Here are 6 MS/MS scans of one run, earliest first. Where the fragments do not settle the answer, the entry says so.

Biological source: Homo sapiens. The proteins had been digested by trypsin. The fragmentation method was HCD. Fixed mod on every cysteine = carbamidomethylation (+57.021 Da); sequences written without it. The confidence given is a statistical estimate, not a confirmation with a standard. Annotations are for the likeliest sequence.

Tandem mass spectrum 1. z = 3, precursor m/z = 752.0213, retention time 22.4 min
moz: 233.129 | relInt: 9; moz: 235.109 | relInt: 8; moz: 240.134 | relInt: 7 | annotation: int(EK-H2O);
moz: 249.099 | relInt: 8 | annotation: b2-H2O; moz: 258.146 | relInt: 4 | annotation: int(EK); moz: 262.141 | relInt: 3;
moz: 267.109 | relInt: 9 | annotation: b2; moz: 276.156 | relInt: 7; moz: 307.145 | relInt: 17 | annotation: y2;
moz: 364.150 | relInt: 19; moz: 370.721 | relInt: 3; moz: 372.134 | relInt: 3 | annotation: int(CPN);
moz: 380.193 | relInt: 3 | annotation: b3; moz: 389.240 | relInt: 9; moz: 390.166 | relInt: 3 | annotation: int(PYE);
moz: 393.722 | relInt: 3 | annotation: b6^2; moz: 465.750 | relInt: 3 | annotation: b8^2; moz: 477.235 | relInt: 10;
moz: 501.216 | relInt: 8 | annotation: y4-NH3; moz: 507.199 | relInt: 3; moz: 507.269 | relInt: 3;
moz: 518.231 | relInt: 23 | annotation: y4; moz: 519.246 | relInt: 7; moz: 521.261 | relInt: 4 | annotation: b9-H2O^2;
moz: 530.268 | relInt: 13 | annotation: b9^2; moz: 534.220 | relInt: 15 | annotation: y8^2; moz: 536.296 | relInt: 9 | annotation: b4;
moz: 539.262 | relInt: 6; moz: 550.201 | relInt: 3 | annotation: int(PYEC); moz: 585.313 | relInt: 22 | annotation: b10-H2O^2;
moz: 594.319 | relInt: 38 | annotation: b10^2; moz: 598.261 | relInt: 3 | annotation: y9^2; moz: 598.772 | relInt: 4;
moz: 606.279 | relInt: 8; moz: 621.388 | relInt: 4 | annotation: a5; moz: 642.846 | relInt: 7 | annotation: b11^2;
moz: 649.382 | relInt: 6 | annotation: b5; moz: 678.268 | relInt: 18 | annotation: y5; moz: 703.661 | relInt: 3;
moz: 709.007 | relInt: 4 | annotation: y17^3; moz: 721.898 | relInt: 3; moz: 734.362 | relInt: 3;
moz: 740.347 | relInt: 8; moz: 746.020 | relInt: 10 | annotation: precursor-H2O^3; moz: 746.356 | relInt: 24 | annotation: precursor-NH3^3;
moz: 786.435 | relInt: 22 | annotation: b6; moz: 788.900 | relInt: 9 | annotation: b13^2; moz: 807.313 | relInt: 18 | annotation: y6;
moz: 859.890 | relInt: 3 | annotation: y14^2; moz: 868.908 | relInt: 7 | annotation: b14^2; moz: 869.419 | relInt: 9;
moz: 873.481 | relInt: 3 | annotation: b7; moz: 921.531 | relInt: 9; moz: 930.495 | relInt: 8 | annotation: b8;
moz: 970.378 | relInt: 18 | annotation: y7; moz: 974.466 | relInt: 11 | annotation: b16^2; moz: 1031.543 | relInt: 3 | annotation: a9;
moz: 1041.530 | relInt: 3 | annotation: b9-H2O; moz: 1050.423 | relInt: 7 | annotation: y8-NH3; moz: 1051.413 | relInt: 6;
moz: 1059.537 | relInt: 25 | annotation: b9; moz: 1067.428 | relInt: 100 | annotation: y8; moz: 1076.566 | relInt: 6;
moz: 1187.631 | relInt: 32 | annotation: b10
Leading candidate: EHLRIHSGEKPYECPNCK
Confidence in the match: firm
Alternative assignments: none found
PTMs: only the fixed ones
Calculated mass: 2253.0419 Da

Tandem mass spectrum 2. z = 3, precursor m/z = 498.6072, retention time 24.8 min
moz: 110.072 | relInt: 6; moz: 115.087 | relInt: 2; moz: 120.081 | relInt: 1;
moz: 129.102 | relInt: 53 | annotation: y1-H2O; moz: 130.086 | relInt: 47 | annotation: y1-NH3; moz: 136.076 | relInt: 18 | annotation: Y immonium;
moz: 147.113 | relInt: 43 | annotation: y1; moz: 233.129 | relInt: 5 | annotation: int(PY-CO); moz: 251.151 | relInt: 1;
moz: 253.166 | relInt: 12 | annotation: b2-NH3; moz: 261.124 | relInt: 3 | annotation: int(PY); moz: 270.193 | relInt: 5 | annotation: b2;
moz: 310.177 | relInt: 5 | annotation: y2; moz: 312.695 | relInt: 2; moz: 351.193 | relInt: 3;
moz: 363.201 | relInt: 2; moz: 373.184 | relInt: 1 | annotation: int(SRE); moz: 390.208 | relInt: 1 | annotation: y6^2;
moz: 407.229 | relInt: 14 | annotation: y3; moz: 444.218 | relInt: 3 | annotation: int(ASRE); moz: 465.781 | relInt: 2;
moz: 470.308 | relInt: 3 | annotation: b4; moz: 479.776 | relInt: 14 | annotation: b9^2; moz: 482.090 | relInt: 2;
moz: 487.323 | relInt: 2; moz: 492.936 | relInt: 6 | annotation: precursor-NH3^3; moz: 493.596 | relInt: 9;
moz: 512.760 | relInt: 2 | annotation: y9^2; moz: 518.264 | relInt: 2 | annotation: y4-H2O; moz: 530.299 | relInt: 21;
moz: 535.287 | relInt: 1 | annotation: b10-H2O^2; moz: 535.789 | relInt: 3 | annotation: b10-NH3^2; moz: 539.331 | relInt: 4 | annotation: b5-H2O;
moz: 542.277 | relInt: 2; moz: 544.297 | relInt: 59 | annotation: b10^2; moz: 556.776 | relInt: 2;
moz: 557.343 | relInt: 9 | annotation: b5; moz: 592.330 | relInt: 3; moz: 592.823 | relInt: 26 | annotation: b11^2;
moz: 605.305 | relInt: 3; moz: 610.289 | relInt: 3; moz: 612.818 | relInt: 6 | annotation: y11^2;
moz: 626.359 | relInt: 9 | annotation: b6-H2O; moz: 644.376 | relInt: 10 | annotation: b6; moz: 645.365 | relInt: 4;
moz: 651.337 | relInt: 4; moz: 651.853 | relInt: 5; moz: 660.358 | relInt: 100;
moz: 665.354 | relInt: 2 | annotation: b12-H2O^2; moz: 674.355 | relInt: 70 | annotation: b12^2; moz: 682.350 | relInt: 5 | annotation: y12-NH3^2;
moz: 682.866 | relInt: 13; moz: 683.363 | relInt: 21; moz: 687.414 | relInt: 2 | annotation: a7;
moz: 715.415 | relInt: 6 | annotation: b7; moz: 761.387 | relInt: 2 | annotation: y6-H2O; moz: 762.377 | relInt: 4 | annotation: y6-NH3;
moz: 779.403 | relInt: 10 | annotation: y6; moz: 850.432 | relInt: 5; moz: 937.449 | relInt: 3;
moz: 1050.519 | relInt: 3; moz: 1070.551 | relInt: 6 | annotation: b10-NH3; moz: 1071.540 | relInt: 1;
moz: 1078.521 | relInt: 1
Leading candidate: IRLSSSASREPYK
Confidence in the match: firm
Alternative assignments: none found
PTMs: none
Calculated mass: 1492.7998 Da

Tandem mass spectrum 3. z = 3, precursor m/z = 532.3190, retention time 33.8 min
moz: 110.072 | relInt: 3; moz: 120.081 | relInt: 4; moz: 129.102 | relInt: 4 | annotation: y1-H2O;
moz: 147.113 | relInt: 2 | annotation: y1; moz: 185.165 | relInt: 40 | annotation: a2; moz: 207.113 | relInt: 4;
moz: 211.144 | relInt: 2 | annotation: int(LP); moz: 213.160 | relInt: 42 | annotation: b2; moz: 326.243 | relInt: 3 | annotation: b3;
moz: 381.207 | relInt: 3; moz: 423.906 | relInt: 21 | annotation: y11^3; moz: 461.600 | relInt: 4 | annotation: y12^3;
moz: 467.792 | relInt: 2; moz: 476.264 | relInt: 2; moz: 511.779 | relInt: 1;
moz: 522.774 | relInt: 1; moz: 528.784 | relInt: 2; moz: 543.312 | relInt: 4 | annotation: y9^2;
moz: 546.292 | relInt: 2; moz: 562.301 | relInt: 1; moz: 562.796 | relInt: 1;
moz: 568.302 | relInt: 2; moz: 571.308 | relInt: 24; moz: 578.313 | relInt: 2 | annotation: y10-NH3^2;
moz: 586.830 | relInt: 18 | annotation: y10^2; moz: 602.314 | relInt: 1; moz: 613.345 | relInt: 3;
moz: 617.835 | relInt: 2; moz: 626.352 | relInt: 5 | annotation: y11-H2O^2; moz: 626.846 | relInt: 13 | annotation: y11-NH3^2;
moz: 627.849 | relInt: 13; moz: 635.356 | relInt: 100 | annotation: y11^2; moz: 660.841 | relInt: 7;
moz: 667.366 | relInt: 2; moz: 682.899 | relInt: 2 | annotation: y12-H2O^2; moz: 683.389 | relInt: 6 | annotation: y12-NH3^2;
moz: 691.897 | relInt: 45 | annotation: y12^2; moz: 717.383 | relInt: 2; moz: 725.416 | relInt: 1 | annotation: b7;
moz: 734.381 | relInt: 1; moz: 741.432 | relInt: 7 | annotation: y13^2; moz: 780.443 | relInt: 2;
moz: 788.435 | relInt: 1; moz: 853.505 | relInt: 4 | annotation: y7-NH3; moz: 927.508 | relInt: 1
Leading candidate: LVLPSNTPNVRRTK
Confidence in the match: firm
Alternative assignments: none found
PTMs: none
Calculated mass: 1593.9315 Da

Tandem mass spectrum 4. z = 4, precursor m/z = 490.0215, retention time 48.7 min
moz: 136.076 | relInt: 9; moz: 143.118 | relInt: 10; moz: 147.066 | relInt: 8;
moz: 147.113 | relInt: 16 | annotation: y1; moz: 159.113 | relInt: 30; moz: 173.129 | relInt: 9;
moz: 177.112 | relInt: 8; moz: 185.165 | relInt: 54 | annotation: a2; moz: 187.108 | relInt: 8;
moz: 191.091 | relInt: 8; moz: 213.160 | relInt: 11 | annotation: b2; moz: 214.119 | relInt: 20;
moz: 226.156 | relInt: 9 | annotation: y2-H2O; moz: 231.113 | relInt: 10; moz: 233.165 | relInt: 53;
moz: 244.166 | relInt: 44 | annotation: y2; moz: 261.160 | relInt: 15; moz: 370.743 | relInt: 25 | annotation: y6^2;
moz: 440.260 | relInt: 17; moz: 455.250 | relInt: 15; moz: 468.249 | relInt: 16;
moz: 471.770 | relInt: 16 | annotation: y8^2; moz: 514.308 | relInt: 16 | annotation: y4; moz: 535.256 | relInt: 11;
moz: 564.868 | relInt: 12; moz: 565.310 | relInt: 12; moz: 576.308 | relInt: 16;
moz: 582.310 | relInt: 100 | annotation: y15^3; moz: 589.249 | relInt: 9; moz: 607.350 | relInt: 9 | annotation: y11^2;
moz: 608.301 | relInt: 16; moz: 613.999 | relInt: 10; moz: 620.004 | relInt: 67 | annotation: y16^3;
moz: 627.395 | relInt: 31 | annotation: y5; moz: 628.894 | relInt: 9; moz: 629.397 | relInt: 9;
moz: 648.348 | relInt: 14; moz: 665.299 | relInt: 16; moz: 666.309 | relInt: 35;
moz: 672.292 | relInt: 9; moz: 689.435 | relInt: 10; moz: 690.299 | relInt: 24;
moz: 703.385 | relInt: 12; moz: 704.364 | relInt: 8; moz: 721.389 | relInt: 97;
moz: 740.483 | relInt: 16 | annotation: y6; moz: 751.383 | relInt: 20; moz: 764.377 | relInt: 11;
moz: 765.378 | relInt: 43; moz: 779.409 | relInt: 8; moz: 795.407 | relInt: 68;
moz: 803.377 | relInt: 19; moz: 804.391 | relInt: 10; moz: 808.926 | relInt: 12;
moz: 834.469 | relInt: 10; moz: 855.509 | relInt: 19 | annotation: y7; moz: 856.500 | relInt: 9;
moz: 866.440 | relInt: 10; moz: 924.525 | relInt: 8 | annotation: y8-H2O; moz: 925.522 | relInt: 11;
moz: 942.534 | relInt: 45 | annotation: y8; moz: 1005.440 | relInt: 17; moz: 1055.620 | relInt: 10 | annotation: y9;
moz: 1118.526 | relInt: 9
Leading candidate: VLCRSQGTLSDLLRNPK
Confidence in the match: firm
Alternative assignments: none found
PTMs: only the fixed ones
Calculated mass: 1956.0575 Da

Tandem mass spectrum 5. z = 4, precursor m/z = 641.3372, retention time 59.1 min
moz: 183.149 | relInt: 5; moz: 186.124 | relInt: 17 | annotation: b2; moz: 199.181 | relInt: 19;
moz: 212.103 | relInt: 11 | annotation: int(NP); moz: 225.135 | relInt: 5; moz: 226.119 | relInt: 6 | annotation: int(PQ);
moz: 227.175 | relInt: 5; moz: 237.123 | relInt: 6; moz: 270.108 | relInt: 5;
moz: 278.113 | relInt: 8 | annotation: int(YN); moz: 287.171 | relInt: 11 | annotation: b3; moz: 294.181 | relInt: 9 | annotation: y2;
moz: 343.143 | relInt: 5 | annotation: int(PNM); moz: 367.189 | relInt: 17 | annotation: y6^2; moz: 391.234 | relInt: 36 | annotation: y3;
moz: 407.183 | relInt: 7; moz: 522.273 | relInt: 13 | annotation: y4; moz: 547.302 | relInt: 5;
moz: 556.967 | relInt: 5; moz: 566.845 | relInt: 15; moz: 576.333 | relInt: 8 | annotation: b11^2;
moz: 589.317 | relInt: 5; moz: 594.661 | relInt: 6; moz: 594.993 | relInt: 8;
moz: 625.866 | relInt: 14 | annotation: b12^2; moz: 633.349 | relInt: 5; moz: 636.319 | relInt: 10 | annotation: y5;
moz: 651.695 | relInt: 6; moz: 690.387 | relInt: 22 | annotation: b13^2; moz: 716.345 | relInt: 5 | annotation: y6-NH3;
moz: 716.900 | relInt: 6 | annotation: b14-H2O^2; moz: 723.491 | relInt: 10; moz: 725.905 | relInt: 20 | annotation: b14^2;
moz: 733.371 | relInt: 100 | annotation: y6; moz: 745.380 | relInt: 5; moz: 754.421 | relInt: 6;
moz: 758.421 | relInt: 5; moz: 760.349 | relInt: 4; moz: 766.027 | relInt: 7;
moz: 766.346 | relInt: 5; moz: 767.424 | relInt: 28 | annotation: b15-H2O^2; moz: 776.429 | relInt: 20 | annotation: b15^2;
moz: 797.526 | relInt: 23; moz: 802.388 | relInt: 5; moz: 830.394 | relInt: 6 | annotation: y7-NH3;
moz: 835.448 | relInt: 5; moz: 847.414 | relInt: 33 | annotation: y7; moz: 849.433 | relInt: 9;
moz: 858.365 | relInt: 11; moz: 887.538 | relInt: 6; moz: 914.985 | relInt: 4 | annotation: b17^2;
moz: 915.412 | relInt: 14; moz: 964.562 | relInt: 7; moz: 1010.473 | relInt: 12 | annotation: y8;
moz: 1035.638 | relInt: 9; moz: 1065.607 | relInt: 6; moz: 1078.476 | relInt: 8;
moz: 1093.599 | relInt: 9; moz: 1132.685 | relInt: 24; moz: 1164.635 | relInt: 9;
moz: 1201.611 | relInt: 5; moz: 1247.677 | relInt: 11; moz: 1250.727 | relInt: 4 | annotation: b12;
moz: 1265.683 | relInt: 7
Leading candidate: GKTPQVGDRVLVEATYNPNMPFK isolated at M+1
Confidence in the match: good
Alternative assignments: none found
PTMs: none
Calculated mass: 2560.3108 Da

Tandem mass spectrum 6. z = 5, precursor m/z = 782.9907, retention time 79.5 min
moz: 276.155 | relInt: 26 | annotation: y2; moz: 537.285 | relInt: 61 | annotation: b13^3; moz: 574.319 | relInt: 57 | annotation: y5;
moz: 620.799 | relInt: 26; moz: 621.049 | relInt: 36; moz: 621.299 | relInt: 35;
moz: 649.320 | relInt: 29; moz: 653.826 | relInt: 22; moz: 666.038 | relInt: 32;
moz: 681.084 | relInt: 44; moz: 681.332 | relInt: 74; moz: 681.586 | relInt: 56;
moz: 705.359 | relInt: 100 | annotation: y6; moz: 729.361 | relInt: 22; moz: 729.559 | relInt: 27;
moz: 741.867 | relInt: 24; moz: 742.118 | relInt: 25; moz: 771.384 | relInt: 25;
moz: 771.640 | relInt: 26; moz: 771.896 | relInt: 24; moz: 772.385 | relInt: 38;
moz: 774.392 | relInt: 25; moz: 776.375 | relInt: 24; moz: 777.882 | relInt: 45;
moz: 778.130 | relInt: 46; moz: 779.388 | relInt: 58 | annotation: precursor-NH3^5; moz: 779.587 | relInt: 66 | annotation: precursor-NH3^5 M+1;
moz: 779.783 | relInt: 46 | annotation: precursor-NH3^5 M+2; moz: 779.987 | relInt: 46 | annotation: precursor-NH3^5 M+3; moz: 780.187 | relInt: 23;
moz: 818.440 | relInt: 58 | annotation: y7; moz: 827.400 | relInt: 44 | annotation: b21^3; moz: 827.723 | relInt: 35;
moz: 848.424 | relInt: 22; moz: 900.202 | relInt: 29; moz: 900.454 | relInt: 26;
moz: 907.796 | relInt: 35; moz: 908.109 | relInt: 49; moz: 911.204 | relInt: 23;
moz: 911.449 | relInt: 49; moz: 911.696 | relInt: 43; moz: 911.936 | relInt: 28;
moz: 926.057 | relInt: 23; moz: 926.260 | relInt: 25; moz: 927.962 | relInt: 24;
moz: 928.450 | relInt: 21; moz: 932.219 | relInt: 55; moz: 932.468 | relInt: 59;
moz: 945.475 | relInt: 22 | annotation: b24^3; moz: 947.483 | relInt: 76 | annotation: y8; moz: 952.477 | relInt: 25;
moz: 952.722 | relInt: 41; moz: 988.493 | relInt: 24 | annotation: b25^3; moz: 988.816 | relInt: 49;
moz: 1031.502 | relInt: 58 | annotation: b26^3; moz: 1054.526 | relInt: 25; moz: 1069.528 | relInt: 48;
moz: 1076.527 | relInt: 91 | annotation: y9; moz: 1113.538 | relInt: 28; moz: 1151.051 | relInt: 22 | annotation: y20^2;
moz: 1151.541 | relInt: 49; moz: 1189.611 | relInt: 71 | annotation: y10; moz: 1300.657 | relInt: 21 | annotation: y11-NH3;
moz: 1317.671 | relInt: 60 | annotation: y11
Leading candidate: NAQLLEEVRRREDSMADNSQHLQIEELMNALEK isolated at M+1
Confidence in the match: fair
Alternative assignments: none found